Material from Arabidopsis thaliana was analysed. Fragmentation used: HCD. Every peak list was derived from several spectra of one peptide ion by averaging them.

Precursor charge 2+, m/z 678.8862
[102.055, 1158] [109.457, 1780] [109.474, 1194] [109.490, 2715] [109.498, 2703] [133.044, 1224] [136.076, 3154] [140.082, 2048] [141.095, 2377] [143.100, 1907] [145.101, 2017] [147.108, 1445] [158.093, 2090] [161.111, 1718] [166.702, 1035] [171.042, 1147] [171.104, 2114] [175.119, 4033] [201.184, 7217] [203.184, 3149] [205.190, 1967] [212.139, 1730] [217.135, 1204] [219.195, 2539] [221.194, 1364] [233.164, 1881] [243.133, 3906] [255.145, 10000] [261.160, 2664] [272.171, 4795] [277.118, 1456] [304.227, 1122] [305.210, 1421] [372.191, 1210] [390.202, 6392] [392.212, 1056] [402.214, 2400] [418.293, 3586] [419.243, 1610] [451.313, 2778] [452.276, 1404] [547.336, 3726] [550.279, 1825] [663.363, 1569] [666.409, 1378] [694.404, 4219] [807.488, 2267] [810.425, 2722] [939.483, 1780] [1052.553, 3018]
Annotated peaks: 175.12 = y1, 272.17 = y2, 419.24 = y3, 550.28 = y4, 663.36 = y5, 810.43 = y6, 939.48 = y7, 418.29 = b1, 547.34 = b2, 694.40 = b3, 807.49 = b4, 158.09 = y1-17, 255.15 = y2-17, 402.21 = y3-17, 666.41 = a3, 372.19 = int. EFL-18, 390.20 = int. EFL, 102.06 = immonium E, 305.21 = tag ion
Sequence: (itraq8)-LEFLMFPR
Estimated confidence: 99%
Elemental formula: C58[13C]7H101N14[15N]O14S
Calculated monoisotopic mass: 1355.7578 Da
Protein match: Glycine--tRNA ligase, mitochondrial 1 (At1g29880, O23627)
Order taken from the database: none